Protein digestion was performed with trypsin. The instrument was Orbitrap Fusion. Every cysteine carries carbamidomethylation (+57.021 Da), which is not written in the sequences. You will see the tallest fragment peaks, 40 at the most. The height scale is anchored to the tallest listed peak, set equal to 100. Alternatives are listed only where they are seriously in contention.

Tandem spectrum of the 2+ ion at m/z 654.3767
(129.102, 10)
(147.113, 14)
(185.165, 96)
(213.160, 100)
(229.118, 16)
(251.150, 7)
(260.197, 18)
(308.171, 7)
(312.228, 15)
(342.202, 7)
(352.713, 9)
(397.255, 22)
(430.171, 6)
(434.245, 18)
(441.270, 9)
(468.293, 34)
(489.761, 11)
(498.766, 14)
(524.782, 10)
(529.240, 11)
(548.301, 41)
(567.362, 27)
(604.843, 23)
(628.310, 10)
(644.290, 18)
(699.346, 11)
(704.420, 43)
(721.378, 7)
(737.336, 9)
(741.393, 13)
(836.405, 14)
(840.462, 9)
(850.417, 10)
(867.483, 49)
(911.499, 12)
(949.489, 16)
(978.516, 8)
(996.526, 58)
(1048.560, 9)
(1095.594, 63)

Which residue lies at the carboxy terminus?
Lysine, written K.

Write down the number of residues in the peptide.
Peptide length = 11 residues.

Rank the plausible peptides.
VLVEYHVAHLK, probability 0.99

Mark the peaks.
{"b2": 213.160, "a2": 185.165, "y9": 1095.594, "y8": 996.526, "y7": 867.483, "y6": 704.420, "y9++": 548.301, "y4": 468.293, "y5": 567.362, "y10++": 604.843, "y3": 397.255, "y7++": 434.245, "y2": 260.197, "internal VE": 229.118, "b3": 312.228, "y1": 147.113, "y8++": 498.766, "b6": 741.393, "b8": 911.499, "internal VEYH": 529.240, "y8-H2O++": 489.761, "y1-H2O": 129.102, "b9++": 524.782, "y6++": 352.713, "b7": 840.462, "b9": 1048.560, "b4": 441.270, "y8-H2O": 978.516, "internal LVE": 342.202, "internal HL": 251.150, "internal HVA": 308.171, "internal EYH": 430.171}